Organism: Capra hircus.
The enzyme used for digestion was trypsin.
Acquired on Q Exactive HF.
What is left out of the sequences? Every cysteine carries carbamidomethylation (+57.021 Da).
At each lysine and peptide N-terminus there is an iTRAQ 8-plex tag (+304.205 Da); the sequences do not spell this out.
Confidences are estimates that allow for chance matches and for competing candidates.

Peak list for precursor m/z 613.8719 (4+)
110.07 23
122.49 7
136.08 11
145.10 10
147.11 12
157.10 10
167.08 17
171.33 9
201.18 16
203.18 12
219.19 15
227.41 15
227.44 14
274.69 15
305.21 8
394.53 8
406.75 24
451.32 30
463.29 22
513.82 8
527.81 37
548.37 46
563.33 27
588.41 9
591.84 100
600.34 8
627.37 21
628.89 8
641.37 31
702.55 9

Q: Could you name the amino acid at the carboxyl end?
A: Lysine, symbol K.

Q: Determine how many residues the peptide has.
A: It contains 18 residues.

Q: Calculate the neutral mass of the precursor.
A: By the relation M = (m/z − 1.00728) × 4, M is 2451.458 Da.

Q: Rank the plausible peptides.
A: GLISHLEAGVLPSVLNPK
Confidence: firm, 99%

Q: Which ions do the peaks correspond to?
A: 591.84: b9++; 548.37: y2; 527.81: b7++; 641.37: b10++; 451.32: y1; 563.33: b8++; 406.75: b5++; 110.07: imm(H); 463.29: b6++; 274.69: y2++; 157.10: internal GV; 588.41: b3; 305.21: cleaved tag